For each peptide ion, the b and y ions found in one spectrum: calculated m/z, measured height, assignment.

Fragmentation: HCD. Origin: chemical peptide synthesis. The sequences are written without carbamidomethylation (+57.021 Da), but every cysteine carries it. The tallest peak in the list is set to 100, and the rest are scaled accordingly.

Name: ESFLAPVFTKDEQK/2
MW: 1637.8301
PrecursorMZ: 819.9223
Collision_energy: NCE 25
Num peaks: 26
147.113 2 y1
217.082 1 b2
275.171 4 y2
364.150 17 b3
404.214 3 y3
477.234 13 b4
519.241 3 y4
546.290 10 y9^2+
548.271 17 b5
581.809 9 y10^2+
638.351 6 y11^2+
645.324 1 b6
647.336 2 y5
711.885 8 y12^2+
744.393 1 b7
746.870 1 b13^2+
748.384 5 y6
755.401 4 y13^2+
891.461 1 b8
895.452 7 y7
994.520 3 y8
1091.573 100 y9
1162.610 25 y10
1235.631 2 b11
1275.694 5 y11
1364.673 4 b12

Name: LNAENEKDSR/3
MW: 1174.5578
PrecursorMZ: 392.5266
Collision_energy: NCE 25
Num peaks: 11
175.119 14 y1
228.134 14 b2
262.151 45 y2
374.683 13 y6^2+
377.178 4 y3
439.204 9 y7^2+
474.723 89 y8^2+
505.273 4 y4
531.744 100 y9^2+
748.358 10 y6
877.401 5 y7

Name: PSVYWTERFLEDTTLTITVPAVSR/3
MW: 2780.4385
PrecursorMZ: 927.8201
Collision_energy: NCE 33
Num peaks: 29
175.119 15 y1
185.092 24 b2
262.151 4 y2
284.160 25 b3
447.224 11 b4
510.251 4 b8^2+
529.309 87 y5
628.378 27 y6
633.303 6 b5
704.848 9 b11^2+
729.425 100 y7
762.362 26 b12^2+
812.886 9 b13^2+
842.509 49 y8
863.393 7 b7
863.410 7 b14^2+
943.557 84 y9
970.475 4 b16^2+
1019.495 5 b8
1056.641 24 y10
1075.079 10 y19^2+
1166.563 6 b9
1168.118 12 y20^2+
1249.650 12 y21^2+
1258.737 8 y12
1279.647 12 b10
1342.700 8 y23^2+
1408.690 9 b11
1523.717 8 b12

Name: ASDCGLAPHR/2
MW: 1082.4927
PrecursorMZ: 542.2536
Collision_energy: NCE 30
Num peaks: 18
159.076 10 b2
175.119 32 y1
274.103 7 b3
312.178 7 y2
405.706 31 y7^2+
409.231 100 y3
434.134 2 b4
463.219 18 y8^2+
480.268 81 y4
491.155 9 b5
506.735 16 y9^2+
593.352 22 y5
604.240 12 b6
650.373 73 y6
675.277 4 b7
810.404 31 y7
909.388 3 b9
925.431 24 y8

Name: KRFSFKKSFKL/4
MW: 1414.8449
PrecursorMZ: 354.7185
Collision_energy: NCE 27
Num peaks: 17
132.102 81 y1
260.197 62 y2
308.192 12 b7^3+
375.747 15 y6^2+
377.890 12 y9^3+
397.737 46 b6^2+
407.265 24 y3
428.924 38 b10^3+
429.924 100 y10^3+
449.281 22 y7^2+
492.797 24 y8^2+
494.297 69 y4
566.332 27 y9^2+
578.835 59 b9^2+
622.392 32 y5
666.372 57 b5
794.467 20 b6

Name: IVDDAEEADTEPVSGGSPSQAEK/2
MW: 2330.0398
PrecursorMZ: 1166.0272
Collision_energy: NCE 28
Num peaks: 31
147.113 4 y1
213.160 6 b2
276.155 5 y2
328.187 4 b3
347.193 11 y3
443.214 9 b4
475.251 5 y4
514.251 10 b5
562.283 3 y5
643.293 13 b6
659.336 41 y6
772.336 14 b7
803.389 9 y8
843.373 12 b8
860.411 22 y9
947.443 37 y10
958.400 11 b9
1046.511 3 y11
1059.448 7 b10
1143.564 100 y12
1188.490 9 b11
1272.607 15 y13
1373.654 14 y14
1384.611 2 b13
1471.643 3 b14
1488.681 18 y15
1559.718 13 y16
1672.718 1 b17
1688.761 6 y17
1817.804 2 y18
1888.841 1 y19

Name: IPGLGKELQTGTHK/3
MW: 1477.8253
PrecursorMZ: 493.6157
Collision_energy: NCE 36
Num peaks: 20
147.113 62 y1
211.144 5 b2
268.166 27 b3
284.172 43 y2
348.208 12 b7^2+
385.219 13 y3
442.241 32 y4
519.303 6 b10^2+
521.288 16 y9^2+
543.289 66 y5
549.799 44 y10^2+
606.341 25 y11^2+
634.852 100 y12^2+
671.347 27 y6
683.378 40 y13^2+
695.409 14 b7
784.431 47 y7
913.474 57 y8
1041.569 11 y9
1098.590 30 y10